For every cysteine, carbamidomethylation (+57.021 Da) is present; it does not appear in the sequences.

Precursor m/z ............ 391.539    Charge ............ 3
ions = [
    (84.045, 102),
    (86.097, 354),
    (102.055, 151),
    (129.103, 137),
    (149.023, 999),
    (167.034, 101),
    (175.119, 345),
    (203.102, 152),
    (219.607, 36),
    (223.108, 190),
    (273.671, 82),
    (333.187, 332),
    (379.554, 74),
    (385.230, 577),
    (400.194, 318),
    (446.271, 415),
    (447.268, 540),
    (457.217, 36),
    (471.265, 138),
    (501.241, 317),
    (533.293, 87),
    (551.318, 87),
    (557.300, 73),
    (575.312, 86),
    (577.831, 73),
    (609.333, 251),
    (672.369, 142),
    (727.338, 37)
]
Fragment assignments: 84.045 (immonium E-H2O); 86.097 (immonium L/I); 102.055 (immonium E); 175.119 (y1+); 333.187 (y3+); 400.194 (b3+); 446.271 (y4+); 501.241 (b4+); 557.300 (y5-H2O+); 575.312 (y5+); 672.369 (y6+); 727.338 (b6+)
What it could be:
#1 RNETPELASR 99%
Modified residues: none | Molecular formula: C47H81N17O18 | Calculated mass: 1171.5945 Da | Share of listed intensity explained: 43% | Bonds covered: 6 of 9 | From protein: 3-oxoacyl-[acyl-carrier-protein] synthase 1 (fabB, Q88FC3) | Protein's organism: Pseudomonas putida | Precursor neutral mass: 1171.595 Da

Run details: The analysed material came from Pseudomonas putida KT2440. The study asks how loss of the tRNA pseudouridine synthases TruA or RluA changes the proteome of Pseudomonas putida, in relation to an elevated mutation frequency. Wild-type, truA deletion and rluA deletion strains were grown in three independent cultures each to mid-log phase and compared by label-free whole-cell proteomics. Sample details: strain: PaW85 (KT2440 isogenic); material: whole cells; genotype: wild type; medium: M9 glucose + casamino acids; time: mid-log phase. Cleavage enzyme: trypsin. The instrument was LTQ Orbitrap XL.